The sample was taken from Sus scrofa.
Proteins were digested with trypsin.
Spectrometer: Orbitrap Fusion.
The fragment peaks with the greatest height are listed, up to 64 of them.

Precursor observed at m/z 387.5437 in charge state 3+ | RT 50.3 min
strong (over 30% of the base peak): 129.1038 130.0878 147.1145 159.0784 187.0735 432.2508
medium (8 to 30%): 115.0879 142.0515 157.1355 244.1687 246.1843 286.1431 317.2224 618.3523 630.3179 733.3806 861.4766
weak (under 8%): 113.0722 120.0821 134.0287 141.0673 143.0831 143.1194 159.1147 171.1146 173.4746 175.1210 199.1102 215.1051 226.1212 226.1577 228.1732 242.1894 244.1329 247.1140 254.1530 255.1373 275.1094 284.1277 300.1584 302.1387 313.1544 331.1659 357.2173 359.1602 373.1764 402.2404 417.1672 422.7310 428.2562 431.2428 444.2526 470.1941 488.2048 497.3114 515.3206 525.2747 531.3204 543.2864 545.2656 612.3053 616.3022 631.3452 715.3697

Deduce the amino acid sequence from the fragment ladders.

Precursor at m/z 387.5437 and 3+, hence neutral mass 1159.609 Da.

For the y series, read from the C-terminus and start from water plus a proton (19.018):
y1 147.1145: +128.0967 = K
y2 246.1843: +99.0698 = V
y3 317.2224: +71.0381 = A
y4 432.2508: +115.0284 = D
y5 531.3204: +99.0696 = V
y6 618.3523: +87.0319 = S
y7 733.3806: +115.0283 = D
y8 861.4766: +128.0960 = K
From the last y ion to the whole peptide (MH+): 299.14 = an unread stretch

b ions read from the N-terminal end; the starting point is a proton (1.007):
b? 187.0735: +186.0662 = a mass that would fit W, or A + D, or E + G
b? 300.1584: +113.0849 = L/I
b? 428.2562: +128.0978 = K
b? 543.2864: +115.0302 = D
b? 630.3179: +87.0315 = S

Putting the steps together: <186.0662>LKDSVDAVK. This is not a full sequence. Leu and Ile weigh the same, so both are written L.

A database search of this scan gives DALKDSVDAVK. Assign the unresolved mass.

Gap 186.0662 -> DA (186.064)
Peptide mass: 1159.608 Da (calculated).

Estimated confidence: very strong
Annotation:
| m/z | ion |
|---|---|
| 129.1038 | y1-H2O |
| 130.0878 | y1-NH3 |
| 143.1194 | int. AV-CO |
| 147.1145 | y1 |
| 159.0784 | a2 |
| 159.1147 | y3^2+ |
| 171.1146 | int. AV |
| 187.0735 | b2 |
| 215.1051 | int. VD |
| 228.1732 | y2-H2O |
| 242.1894 | int. LK |
| 244.1329 | int. KD |
| 246.1843 | y2 |
| 284.1277 | int. DSV-H2O |
| 286.1431 | int. VDA |
| 300.1584 | b3 |
| 302.1387 | int. DSV |
| 313.1544 | int. KDS-H2O |
| 317.2224 | y3 |
| 331.1659 | int. KDS |
| 357.2173 | int. LKD |
| 373.1764 | int. SVDA |
| 417.1672 | int. DSVD |
| 422.7310 | y8-NH3^2+ |
| 428.2562 | b4 |
| 431.2428 | y8^2+ |
| 432.2508 | y4 |
| 444.2526 | int. LKDS |
| 525.2747 | b5-H2O |
| 531.3204 | y5 |
| 543.2864 | b5 |
| 612.3053 | b6-H2O |
| 618.3523 | y6 |
| 630.3179 | b6 |
| 715.3697 | y7-H2O |
| 733.3806 | y7 |
| 861.4766 | y8 |